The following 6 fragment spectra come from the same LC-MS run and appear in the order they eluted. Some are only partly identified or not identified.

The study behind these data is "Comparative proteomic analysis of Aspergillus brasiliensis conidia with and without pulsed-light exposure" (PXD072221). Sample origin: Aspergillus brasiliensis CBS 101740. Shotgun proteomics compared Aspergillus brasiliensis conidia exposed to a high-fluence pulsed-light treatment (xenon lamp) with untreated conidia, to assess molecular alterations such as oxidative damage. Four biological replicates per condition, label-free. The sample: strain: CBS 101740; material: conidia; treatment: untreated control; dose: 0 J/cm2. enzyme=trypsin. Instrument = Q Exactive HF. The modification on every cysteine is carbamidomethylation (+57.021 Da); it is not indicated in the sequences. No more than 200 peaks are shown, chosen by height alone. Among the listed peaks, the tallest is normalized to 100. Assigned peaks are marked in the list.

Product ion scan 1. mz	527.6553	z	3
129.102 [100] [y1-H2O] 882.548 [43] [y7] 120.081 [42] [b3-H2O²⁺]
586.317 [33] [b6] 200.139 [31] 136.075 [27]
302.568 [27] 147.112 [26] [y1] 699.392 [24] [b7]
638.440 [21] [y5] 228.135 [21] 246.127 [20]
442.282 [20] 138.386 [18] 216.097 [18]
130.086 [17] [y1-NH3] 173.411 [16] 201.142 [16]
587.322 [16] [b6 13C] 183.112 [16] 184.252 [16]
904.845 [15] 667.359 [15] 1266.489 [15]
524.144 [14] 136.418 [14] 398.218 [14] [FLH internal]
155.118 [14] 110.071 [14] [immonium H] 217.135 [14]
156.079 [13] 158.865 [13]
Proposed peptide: AGKVETIPFLHLKK
Probability correct: 85%
Other contenders: none in contention
Modifications: none
Theoretical neutral mass: 1579.9450 Da
Precursor error: -0.6 ppm
Bond coverage: 4 of 13

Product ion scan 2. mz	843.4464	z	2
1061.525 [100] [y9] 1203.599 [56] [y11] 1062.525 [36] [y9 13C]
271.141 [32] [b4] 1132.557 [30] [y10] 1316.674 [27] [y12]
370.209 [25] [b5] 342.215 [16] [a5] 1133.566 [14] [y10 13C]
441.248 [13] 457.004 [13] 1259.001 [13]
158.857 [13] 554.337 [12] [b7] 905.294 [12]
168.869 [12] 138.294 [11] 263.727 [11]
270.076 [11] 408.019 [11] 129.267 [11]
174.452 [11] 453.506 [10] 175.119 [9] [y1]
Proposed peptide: AGAAVIAAPIAPYEESR
Probability correct: 90%
Other contenders: none in contention
Modifications: none
Theoretical neutral mass: 1684.8784 Da
Precursor error: -0.1 ppm
Bond coverage: 6 of 16

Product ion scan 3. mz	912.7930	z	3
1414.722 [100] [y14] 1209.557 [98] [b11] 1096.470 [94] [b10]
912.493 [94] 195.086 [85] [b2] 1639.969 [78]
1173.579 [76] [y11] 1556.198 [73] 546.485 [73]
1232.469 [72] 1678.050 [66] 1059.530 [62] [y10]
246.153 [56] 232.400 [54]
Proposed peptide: GHLDNISNNMLIGAINAENGEANKVK
Probability correct: 60%
Other contenders: none in contention

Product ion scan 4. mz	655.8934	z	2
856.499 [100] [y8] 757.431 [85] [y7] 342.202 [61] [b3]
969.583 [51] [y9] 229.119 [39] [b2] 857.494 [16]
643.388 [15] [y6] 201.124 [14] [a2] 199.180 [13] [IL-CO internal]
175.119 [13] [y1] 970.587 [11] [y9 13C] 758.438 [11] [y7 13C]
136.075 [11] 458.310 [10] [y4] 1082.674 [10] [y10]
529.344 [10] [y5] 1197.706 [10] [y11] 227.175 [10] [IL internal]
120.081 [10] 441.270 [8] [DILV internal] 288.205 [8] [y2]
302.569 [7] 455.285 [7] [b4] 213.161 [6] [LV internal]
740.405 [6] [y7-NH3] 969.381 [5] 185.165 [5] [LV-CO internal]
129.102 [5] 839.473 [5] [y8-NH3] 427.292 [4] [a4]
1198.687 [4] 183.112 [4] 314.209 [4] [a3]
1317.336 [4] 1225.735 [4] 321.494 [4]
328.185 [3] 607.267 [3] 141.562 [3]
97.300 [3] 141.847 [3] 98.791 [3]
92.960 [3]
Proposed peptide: IDILVNNAGILR
Probability correct: 99%
Other contenders: none in contention
Modifications: none
Theoretical neutral mass: 1309.7718 Da
Precursor error: +0.4 ppm
Bond coverage: 10 of 11

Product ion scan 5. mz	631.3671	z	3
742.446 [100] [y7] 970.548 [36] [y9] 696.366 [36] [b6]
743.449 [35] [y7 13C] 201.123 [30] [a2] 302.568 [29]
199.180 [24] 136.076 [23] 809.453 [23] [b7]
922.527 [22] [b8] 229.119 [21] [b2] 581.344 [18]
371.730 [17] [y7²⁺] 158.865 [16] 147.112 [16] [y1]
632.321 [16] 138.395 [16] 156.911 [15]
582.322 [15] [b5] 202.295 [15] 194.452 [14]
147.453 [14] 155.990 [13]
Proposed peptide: DIKPQNLLLDPNTGILK
Probability correct: 90%
Other contenders: none in contention
Modifications: none
Theoretical neutral mass: 1891.0779 Da
Precursor error: +0.8 ppm
Bond coverage: 7 of 16

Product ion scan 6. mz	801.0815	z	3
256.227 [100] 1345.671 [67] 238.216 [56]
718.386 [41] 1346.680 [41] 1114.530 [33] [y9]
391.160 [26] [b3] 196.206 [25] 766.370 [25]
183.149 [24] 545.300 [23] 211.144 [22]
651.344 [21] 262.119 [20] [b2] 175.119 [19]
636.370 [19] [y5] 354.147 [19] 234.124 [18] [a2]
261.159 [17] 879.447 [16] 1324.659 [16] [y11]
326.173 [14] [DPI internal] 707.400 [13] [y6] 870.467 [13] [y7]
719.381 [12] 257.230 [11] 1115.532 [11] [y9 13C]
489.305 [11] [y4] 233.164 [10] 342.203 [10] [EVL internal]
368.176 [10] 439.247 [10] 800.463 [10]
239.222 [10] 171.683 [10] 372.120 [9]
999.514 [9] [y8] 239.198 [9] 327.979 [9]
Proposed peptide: NFEVLFLVDPIDEYAFTQLK
Probability correct: 90%
Other contenders: none in contention
Modifications: none
Theoretical neutral mass: 2400.2253 Da
Precursor error: -1.1 ppm
Bond coverage: 9 of 19